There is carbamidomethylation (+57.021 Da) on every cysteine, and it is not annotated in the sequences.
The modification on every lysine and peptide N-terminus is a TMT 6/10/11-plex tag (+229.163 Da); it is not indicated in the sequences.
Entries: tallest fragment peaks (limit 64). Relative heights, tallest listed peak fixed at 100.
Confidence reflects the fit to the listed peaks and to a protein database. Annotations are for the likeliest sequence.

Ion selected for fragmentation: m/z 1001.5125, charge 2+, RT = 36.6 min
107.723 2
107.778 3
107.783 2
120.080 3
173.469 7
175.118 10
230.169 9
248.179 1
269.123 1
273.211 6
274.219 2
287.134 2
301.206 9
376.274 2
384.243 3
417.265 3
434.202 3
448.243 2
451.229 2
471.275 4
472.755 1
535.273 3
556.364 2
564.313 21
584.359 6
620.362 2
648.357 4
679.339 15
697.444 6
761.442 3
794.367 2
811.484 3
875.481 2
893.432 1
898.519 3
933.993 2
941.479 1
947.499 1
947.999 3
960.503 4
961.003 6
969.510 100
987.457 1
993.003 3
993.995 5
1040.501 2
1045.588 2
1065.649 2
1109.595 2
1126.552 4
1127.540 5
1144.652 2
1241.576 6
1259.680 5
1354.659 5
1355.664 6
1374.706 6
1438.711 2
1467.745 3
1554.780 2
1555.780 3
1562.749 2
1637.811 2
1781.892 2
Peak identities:
175.12,y1
451.23,y3
564.31,y4
679.34,y5
794.37,y6
893.43,y7
1040.50,y8
1127.54,y9
1241.58,y10
1354.66,y11
1467.75,y12
1554.78,y13
301.21,b1
448.24,b2
535.27,b3
648.36,b4
761.44,b5
875.48,b6
1438.71,b11
287.13,y2-NH3
434.20,y3-NH3
1637.81,y14-CH4SO
384.24,b2-CH4SO
471.28,b3-CH4SO
584.36,b4-CH4SO
697.44,b5-CH4SO
811.48,b6-CH4SO
898.52,b7-CH4SO
1045.59,b8-CH4SO
1144.65,b9-CH4SO
1259.68,b10-CH4SO
1374.71,b11-CH4SO
273.21,a1
620.36,a4
969.51,precursor-CH4SO++
993.00,precursor-NH3++
120.08,imm(F)
230.17,intact tag
1355.66,y11 isotope
1555.78,y13 isotope
Hits: {"AM[Oxidation]SILNSFVN[Deamidated]DIFER": "99%"}
Modified residues: oxidation on M2 and deamidation on N10 | Formula: C86[13C]4H141N20[15N]O28S | Calculated mass: 2001.0080 Da | Explained intensity: 82% | Bonds covered: 13 of 14 | From protein: Histone H2B (CTHT_0048210, G0SAY2) | Stretches of unproven order: F13-E14

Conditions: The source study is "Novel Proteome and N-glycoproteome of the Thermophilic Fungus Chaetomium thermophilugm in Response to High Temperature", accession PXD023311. Biological source: Thermochaetoides thermophila. Sample conditions: strain: CGMCC 3.17990; material: mycelium; medium: CCM medium; time: 3 days growth; temperature: 30, 50 and 55 °C mixed in one TMT set; fraction: 5. Digestion: trypsin. Instrument: Q Exactive Plus (fragmentation by HCD).